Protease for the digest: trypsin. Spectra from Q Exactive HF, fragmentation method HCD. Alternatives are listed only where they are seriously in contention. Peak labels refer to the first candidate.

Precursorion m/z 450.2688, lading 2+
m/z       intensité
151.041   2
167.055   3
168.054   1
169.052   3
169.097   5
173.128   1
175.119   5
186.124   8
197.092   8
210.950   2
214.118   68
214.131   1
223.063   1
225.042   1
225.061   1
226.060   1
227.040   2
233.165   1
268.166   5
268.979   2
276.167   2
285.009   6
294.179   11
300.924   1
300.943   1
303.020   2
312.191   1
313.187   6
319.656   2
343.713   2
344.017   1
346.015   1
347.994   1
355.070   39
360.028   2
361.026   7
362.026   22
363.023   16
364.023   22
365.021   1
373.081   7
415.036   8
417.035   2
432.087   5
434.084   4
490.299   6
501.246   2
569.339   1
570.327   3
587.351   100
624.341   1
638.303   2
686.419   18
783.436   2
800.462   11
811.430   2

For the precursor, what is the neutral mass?
898.523 Da [(m/z − 1.00728) × 2].

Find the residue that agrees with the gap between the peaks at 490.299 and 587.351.
The gap amounts to 97.052; the matching residue is proline (P) at residue mass 97.053.

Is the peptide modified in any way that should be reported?
Yes, modified as follows: hydroxyisobutyrylation on K5.

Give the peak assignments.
{"y1": 175.119, "a2": 186.124, "b2-NH3": 197.092, "b2": 214.118, "y2": 276.167, "y4(2+)": 294.179, "internal-PK(hib)": 312.191, "b3": 313.187, "y5(2+)": 343.713, "y3": 490.299, "y4-H2O": 569.339, "y4-NH3": 570.327, "y4": 587.351, "y5": 686.419, "y6-NH3": 783.436, "y6": 800.462}

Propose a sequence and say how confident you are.
VNVPK(hib)TR, 0.90

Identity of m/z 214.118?
The annotation at m/z 214.118 is b2, which stands for the first 2 residues (VN), charge 1+.

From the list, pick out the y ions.
y1, y2, y3, y4, y5 and y6.